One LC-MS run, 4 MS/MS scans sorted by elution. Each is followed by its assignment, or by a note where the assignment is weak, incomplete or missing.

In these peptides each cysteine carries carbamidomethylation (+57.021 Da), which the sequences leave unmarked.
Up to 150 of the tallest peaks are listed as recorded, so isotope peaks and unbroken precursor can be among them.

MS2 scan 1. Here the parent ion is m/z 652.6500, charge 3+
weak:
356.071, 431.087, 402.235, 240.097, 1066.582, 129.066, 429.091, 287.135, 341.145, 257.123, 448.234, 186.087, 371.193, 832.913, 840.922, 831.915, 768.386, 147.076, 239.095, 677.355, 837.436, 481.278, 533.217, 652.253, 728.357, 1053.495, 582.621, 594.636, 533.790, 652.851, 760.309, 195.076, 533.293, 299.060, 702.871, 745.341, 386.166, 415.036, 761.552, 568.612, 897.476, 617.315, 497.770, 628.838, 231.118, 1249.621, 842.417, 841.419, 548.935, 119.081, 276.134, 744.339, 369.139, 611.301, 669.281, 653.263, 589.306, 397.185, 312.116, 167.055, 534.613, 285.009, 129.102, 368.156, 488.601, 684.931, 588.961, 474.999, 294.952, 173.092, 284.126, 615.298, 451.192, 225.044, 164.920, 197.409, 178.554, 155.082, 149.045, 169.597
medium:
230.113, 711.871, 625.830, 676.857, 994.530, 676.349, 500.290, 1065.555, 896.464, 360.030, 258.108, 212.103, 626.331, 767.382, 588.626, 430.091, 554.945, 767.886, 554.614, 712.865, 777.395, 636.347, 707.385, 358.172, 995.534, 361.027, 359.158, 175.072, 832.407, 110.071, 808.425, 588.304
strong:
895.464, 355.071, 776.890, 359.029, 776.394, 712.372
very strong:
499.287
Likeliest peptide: SSTQEATGQAVSTAHPPTGK with an M+1 precursor
Match probability: 40%
Alternatives: SSTQ(+0.98)EATGQAVSTAHPPTGK, 40%; SSTQEATGQ(+0.98)AVSTAHPPTGK, 5%
From protein: Cochlin (COCH, O43405) | Protein positions: 128-147 | Measured neutral mass: 1954.928 Da (M+1 peak)
Annotated peaks, taking the likeliest candidate:
immonium H	110.07
y1-H2O	129.10
a2	147.08
internal AT-H2O	155.08
internal AT	173.09
b2	175.07
internal GQ	186.09
internal TQ-H2O	212.10
internal TQ	230.11
internal TQ 13C	231.12
internal GQA	257.12
b3-H2O	258.11
internal TGQ	287.14
internal TQE-H2O	341.15
internal ATGQ	358.17
internal TQE	359.16
b4-H2O	386.17
internal STAH	397.19
y4	402.24
y9++	448.23
y5-H2O	481.28
y10++	497.77
y5	499.29
y5 13C	500.29
b5	533.22
y11++	533.29
y11++ 13C	533.79
y13-NH3++	617.32
y13++	625.83
y13++ 13C	626.33
y6	636.35
y14++	676.35
y15-H2O++	702.87
y7	707.39
y15++	711.87
y15++ 13C	712.37
y16-H2O++	767.38
y16-H2O++ 13C	767.89
y16-H2O++ 13C2	768.39
y16++	776.39
y16++ 13C	776.89
y16++ 13C2	777.40
y8	808.43
y17-NH3++	831.92
y9	895.46
y9 13C	896.46
y10	994.53
y10 13C	995.53

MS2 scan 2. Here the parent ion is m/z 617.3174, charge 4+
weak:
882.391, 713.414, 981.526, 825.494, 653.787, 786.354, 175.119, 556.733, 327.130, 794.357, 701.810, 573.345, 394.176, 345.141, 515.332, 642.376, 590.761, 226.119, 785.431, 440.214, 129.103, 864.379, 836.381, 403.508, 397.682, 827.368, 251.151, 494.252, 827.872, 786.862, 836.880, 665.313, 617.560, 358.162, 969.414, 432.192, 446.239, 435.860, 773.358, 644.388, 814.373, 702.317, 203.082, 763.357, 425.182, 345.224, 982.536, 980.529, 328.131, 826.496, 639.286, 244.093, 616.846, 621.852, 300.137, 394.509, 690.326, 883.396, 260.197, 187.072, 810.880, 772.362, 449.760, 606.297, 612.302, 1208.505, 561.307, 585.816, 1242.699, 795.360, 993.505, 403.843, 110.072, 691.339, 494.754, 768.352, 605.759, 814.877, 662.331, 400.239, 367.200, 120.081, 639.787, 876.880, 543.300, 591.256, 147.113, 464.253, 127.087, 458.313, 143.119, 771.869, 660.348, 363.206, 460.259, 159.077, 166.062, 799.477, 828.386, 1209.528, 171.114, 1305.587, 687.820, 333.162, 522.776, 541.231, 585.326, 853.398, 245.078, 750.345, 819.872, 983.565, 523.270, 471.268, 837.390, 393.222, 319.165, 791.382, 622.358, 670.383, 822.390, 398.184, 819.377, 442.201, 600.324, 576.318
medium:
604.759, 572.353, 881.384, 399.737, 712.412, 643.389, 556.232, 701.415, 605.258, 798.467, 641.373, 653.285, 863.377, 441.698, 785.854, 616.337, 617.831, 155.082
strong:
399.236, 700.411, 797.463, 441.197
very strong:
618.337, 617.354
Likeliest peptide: (+42.01)-AGNREHESWPPPPATPGAGGLAVR
Match probability: 85%
Alternatives: none
Precursor mass error: +8.3 ppm | Share of listed intensity explained: 27% | From protein: N-acetylglucosamine-1-phosphodiester alpha-N-acetylglucosaminidase (NAGPA, Q9UK23) | Protein positions: 56-79 | Measured neutral mass: 2465.240 Da
Annotated peaks:
immonium H	110.07
y1	175.12
internal PGA	226.12
y3	345.22
internal PPPA	363.21
internal PPAT	367.20
y9++	399.24
y9++ 13C	399.74
y9++ 13C2	400.24
y10++	449.76
y4	458.31
internal PPPPA	460.26
internal PPPAT	464.25
y5	515.33
internal PPPPAT	561.31
y6	572.35
y14-H2O++	621.85
y14-H2O++ 13C	622.36
y7	643.39
y7 13C	644.39
y15-H2O++	670.38
y8	700.41
y8 13C	701.42
y9	797.46
y9 13C	798.47
y9 13C2	799.48
y14-H2O	1242.70

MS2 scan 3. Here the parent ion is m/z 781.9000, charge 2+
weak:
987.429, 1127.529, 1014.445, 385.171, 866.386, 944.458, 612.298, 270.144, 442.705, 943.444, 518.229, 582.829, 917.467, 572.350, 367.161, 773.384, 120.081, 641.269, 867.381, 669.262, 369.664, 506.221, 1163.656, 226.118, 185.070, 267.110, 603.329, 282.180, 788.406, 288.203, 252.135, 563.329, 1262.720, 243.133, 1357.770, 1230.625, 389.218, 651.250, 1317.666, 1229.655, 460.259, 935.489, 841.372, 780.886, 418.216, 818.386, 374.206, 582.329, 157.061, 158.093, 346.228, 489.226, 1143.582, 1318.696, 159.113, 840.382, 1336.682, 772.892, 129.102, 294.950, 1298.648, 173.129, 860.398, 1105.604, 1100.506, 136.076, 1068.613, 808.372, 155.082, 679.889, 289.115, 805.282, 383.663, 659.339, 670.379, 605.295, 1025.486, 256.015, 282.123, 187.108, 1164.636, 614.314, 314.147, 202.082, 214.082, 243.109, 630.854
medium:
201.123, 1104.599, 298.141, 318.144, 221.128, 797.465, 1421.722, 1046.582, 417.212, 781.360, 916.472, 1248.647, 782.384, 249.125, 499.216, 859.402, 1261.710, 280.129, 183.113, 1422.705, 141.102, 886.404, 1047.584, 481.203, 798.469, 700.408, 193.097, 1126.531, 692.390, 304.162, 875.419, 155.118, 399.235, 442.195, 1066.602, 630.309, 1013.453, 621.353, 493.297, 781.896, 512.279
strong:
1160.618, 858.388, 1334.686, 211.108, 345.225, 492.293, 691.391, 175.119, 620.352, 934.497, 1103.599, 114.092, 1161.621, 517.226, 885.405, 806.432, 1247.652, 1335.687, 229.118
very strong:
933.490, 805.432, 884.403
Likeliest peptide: (+42.01)-VSSSGGLQNAQFGIR
Match probability: 99%
Alternatives: none
Precursor mass error: +0.4 ppm | Share of listed intensity explained: 60% | From protein: N-acetylglucosamine-1-phosphodiester alpha-N-acetylglucosaminidase (NAGPA, Q9UK23) | Protein positions: 159-173 | Measured neutral mass: 1561.785 Da
Annotated peaks:
a1	114.09
immonium F	120.08
y1-NH3	158.09
y1	175.12
a2	201.12
internal SGG	202.08
b2-H2O	211.11
b2	229.12
internal QN	243.11
y2	288.20
internal SSGG	289.12
b3-H2O	298.14
internal QNA	314.15
y3	345.23
y3 13C	346.23
b4-H2O	385.17
b5-H2O	442.20
y4	492.29
y4 13C	493.30
b6-H2O	499.22
b6	517.23
b6 13C	518.23
y5-NH3	603.33
b7-H2O	612.30
y5	620.35
y5 13C	621.35
b7	630.31
y6	691.39
y6 13C	692.39
p-H2O++	772.89
p-NH3++	773.38
p++	781.90
y7-NH3	788.41
y7	805.43
y7 13C	806.43
y8-NH3	916.47
y8-NH3 13C	917.47
y8	933.49
y8 13C	934.50
b10	943.44
y9	1046.58
y9 13C	1047.58
y10	1103.60
y10 13C	1104.60
y10 13C2	1105.60
y11-NH3	1143.58
y11	1160.62
y11 13C	1161.62
y12-NH3	1230.63
y12	1247.65
y12 13C	1248.65
y13-NH3	1317.67
y13	1334.69
y13 13C	1335.69
y13 13C2	1336.68
y14	1421.72

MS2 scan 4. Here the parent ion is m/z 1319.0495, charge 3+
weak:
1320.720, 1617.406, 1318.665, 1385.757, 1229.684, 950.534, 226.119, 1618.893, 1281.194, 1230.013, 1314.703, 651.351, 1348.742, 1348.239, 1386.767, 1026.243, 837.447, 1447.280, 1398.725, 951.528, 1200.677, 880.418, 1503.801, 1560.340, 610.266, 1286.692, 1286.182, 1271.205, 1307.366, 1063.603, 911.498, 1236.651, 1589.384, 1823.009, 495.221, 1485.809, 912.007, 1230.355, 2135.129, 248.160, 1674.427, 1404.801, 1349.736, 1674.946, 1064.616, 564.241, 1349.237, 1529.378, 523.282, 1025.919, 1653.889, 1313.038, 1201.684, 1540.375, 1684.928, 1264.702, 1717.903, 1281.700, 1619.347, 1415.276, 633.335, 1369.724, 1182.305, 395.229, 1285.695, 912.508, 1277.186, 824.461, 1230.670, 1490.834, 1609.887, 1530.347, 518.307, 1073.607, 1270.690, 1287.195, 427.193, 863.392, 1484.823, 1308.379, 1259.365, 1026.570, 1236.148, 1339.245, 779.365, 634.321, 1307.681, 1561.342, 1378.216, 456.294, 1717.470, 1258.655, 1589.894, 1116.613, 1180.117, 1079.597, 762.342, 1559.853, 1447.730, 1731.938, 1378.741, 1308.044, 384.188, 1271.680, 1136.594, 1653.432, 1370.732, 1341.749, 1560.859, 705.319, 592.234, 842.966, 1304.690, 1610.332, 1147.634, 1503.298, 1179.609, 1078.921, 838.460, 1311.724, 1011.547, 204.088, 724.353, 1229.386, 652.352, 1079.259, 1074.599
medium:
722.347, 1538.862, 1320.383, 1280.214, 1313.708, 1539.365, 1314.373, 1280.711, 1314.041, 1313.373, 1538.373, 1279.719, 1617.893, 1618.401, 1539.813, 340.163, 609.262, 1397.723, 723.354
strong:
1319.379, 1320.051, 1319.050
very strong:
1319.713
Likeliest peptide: (-17.03)-QASPQNLGTPGLLHPQTSPLLHSLVGQHILSVQQFTK
Match probability: 99%
Alternatives: none
Precursor mass error: +3.8 ppm | Share of listed intensity explained: 74% | From protein: Multifunctional protein CAD (CAD, P27708) | Protein positions: 1898-1934 | Measured neutral mass: 3954.127 Da
Annotated peaks:
internal PQ	226.12
y2	248.16
internal PQN	340.16
internal ASPQ	384.19
y3	395.23
internal SPQN	427.19
b5	495.22
internal PGLLH	518.31
y4	523.28
b6-NH3	592.23
b6	609.26
b6 13C	610.27
y5-H2O	633.34
y5-NH3	634.32
y5	651.35
y5 13C	652.35
b7-NH3	705.32
b7	722.35
b7 13C	723.35
b7 13C2	724.35
b8-NH3	762.34
b8	779.37
y7	837.45
y15++	842.97
b9-NH3	863.39
b9	880.42
y16++	911.50
y16++ 13C	912.01
y16++ 13C2	912.51
y8	950.53
y9	1063.60
y9 13C	1064.62
y20++	1116.61
b23++	1179.61
b23++ 13C	1180.12
y10	1200.68
y10 13C	1201.68
b24++	1236.15
b24++ 13C	1236.65
y23-H2O++	1270.69
y23-NH3++	1271.21
b25-NH3++	1277.19
y23++	1279.72
y23++ 13C	1280.21
y23++ 13C2	1280.71
b25++	1285.70
y11-NH3	1311.72
p-H2O+++	1313.04
p-NH3+++	1313.37
p-NH3+++ 13C	1313.71
p-NH3+++ 13C2	1314.04
p-NH3+++ 13C3	1314.37
p+++	1319.05
p+++ 13C	1319.38
p+++ 13C2	1319.71
p+++ 13C3	1320.05
y24-H2O++	1339.25
y24++	1348.24
y24++ 13C	1348.74
y24++ 13C2	1349.24
y24++ 13C3	1349.74
b27-NH3++	1369.72
b27++	1378.22
y12	1385.76
y12 13C	1386.77
b14	1397.72
b14 13C	1398.73
y25++	1404.80
y13	1484.82
b29++	1503.30
b29++ 13C	1503.80
y28-H2O++	1529.38
y28++	1538.37
y28++ 13C	1538.86
y28++ 13C2	1539.37
b30++	1559.85
y30++	1617.41
y15	1684.93

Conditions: The sample originates from Homo sapiens. Cleavage enzyme: trypsin. Fragmentation used: HCD.